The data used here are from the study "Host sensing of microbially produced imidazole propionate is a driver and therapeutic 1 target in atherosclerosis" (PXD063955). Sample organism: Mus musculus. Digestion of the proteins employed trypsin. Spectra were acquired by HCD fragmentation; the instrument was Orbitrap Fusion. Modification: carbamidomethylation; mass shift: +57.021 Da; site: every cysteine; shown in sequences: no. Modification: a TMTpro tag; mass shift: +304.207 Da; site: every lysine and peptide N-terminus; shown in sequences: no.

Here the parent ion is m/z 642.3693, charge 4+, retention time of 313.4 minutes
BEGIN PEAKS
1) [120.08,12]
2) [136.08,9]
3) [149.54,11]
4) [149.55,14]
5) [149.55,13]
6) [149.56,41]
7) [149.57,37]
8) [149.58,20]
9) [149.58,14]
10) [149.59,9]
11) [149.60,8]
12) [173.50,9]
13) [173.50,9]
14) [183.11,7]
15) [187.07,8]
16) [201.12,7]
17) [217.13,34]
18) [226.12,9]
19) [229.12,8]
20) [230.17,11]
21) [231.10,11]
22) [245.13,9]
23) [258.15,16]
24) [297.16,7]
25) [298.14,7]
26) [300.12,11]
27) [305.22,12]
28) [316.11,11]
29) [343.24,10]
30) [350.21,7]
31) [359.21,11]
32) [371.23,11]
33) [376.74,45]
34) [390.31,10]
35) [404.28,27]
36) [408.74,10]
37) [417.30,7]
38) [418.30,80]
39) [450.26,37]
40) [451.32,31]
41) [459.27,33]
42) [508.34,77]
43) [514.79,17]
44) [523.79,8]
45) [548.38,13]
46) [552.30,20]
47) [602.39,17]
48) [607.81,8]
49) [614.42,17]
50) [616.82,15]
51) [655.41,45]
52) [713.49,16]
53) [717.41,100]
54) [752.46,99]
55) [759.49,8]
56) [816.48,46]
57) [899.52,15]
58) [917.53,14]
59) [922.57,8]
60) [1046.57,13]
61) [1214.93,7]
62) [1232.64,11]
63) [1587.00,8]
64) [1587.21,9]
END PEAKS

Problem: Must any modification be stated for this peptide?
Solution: No, none to report.

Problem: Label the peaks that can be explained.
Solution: 717.41 b4, 752.46 y4, 418.30 b1, 508.34 y2, 816.48 b5, 655.41 y3, 376.74 y4++, 217.13 internal-PF-CO, 451.32 y1, 602.39 b3, 258.15 internal-SLG, 899.52 b6-H2O, 917.53 b6, 1046.57 b7, 120.08 immonium F, 305.22 intact tag, 1232.64 b9, 316.11 internal-EGE, 371.23 internal-ISLG, 231.10 internal-TE, 300.12 internal-PSD, 390.31 a1, 245.13 internal-PF, 229.12 internal-EV, 922.57 y6, 187.07 internal-EG, 201.12 internal-VT, 183.11 internal-VT-H2O

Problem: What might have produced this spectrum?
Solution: LPSDVTEGEVISLGLPFGK (confidence 0.99)

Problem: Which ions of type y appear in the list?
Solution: y1, y2, y3, y4 and y6.

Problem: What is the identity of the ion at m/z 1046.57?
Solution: Ion: b7. m/z: 1046.57. Corresponds to the first 7 residues (LPSDVTE), charge 1+.

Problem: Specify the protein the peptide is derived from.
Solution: Polypyrimidine tract-binding protein 1 (Ptbp1, P17225), residues 65 to 83.

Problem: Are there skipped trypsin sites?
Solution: No missed sites.